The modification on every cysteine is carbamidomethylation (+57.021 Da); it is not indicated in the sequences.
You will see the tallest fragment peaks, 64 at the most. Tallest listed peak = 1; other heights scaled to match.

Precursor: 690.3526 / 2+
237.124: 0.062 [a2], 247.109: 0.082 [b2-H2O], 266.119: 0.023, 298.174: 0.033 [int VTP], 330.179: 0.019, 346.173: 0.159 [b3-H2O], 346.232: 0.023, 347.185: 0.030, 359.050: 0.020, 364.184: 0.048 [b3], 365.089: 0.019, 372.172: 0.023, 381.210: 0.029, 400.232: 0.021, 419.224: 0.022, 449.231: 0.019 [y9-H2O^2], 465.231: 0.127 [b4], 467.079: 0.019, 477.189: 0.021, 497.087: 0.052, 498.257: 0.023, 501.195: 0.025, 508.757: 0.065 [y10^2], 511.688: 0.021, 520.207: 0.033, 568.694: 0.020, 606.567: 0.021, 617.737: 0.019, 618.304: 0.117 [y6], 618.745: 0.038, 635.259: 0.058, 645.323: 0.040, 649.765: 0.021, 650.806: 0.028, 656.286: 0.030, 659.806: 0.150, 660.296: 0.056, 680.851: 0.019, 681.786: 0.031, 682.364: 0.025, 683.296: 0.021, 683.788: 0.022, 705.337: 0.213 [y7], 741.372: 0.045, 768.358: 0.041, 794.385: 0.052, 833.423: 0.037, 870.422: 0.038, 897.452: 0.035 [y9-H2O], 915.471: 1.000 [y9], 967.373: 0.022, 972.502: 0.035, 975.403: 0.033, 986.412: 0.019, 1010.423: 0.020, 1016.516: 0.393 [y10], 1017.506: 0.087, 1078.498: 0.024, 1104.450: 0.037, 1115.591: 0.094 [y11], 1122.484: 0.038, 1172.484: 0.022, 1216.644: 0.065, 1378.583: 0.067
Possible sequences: {"YTVTPLSEADGVK": 0.99}
Modified residues: none
Monoisotopic mass: 1378.6980 Da
Precursor mass error: -5.3 ppm
Bond coverage: 5 of 12
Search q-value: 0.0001
Protein: Nectin cell adhesion molecule 2 (NECTIN2, A0A3Q1MRJ9)
Residues: 226-238
Neutral mass: 1378.691 Da
Residues whose order the peaks leave open: Y1-T2, P5-L6, E8-K13

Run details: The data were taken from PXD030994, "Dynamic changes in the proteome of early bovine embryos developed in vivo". The sample was prepared from Bos taurus. The proteins had been digested by trypsin. Tandem mass spectra were obtained on timsTOF Pro.